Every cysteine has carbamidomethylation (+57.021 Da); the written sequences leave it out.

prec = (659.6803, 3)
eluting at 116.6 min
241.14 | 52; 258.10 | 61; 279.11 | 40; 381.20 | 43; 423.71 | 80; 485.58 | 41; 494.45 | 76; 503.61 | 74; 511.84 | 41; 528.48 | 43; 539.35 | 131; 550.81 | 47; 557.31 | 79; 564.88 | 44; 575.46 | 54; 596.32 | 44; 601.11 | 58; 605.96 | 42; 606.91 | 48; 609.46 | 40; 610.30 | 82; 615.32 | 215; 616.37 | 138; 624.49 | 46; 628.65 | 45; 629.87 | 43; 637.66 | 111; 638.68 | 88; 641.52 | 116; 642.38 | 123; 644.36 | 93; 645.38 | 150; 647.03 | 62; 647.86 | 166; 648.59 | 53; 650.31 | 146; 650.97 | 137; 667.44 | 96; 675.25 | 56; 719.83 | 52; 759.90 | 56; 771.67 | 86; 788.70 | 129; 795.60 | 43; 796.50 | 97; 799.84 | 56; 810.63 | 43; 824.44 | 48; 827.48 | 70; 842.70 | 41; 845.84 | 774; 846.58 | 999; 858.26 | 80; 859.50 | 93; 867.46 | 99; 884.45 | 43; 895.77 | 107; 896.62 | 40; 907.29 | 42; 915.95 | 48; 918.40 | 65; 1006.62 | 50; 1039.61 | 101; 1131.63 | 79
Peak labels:
  423.71 y8^2+
  539.35 b4
  575.46 y5
  596.32 b5
  644.36 y6-18
  645.38 y6-17
  667.44 b6
  719.83 y14^2+
  827.48 b7
  846.58 y8
  859.50 b16^2+
  867.46 b8-17
  884.45 b8
  915.95 b17^2+
  1006.62 y9
  1131.63 b10
Best candidate: (carb)-LRLLGACGSCPSSTITLK
Confidence: 80%
Other contenders: other, 20%
Precursor neutral mass: 1976.019 Da

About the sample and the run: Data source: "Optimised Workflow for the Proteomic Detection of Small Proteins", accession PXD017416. Derived from Bacillus subtilis subsp. subtilis str. 168. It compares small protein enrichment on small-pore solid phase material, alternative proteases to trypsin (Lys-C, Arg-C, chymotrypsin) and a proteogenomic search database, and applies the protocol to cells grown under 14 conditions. Conditions of this sample: strain: 168 trp+; material: cells; extract: Lys-C digest; method: LTQ Orbitrap Elite, CID. Proteolysis: trypsin. Fragmentation | CID. Fragment m/z values are accurate only to about 0.5.